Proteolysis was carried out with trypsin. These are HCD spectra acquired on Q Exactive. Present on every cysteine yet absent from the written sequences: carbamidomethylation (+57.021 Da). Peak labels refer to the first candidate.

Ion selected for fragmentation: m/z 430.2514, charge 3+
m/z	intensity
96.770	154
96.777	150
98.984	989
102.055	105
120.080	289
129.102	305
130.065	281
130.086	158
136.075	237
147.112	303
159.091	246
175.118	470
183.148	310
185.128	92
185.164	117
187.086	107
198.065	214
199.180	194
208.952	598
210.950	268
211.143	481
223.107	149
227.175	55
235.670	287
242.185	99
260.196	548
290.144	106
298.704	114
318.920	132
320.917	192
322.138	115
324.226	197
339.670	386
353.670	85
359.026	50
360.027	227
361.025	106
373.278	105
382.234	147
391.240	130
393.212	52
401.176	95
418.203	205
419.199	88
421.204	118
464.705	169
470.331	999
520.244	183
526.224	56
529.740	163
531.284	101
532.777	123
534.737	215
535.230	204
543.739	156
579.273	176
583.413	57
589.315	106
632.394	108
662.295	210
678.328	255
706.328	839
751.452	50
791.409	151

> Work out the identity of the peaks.
y1 +K at 147.11; y2 +L at 260.20; y3 +L at 373.28; y4 +P at 470.33; y4(2+) at 235.67; y5 +I at 583.41; b3 +FRD at 419.20; b4 +T at 520.24; b5 +W at 706.33; b5(2+) at 353.67; y1-H2O at 129.10; y1-NH3 at 130.09; y2-H2O at 242.19; a5 at 678.33; IPL internal at 324.23; immonium F at 120.08; immonium W at 159.09

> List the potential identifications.
1) FRDTWIPLLK	very high

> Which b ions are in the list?
b3, b4 and b5.

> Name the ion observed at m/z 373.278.
You are looking at y3 at m/z 373.278, which corresponds to the last 3 residues (LLK), charge 1+.